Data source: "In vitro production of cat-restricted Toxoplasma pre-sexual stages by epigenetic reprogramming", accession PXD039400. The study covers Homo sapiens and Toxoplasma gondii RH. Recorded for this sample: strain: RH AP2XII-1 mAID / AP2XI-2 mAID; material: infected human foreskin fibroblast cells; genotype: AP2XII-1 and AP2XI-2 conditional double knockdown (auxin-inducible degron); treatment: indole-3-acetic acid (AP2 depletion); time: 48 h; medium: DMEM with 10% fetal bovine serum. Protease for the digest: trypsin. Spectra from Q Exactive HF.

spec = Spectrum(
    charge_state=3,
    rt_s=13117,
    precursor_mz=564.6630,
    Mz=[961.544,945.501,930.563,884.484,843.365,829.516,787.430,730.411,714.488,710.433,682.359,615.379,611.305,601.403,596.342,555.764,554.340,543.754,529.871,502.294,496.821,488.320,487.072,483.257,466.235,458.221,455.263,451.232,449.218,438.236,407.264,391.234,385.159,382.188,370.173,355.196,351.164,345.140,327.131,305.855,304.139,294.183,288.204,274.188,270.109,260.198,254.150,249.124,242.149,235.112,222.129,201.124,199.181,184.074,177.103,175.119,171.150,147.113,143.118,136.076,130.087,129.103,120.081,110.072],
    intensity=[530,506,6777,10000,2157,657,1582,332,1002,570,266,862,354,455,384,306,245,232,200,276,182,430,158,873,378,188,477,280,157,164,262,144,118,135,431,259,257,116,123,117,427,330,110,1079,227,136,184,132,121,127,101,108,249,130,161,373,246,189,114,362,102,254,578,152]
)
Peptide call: LLPSANLVPGDIIDVR
Confidence in the match: very strong, 99%
Cleavages seen: 8 of 15
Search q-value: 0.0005
Species: Toxoplasma gondii
Measured neutral mass: 1690.967 Da
Order taken from the database: L1-N6, L7-V8, I13-D14
Matched peaks:
- y1, 175.12
- a2, 199.18
- internal-VPG, 254.15
- internal-PGD, 270.11
- y2, 274.19
- internal-PSAN, 370.17
- internal-PSANL, 483.26
- y4, 502.29
- b6, 596.34
- internal-PGDIID, 611.31
- y5, 615.38
- y6, 730.41
- y7, 787.43
- y8, 884.48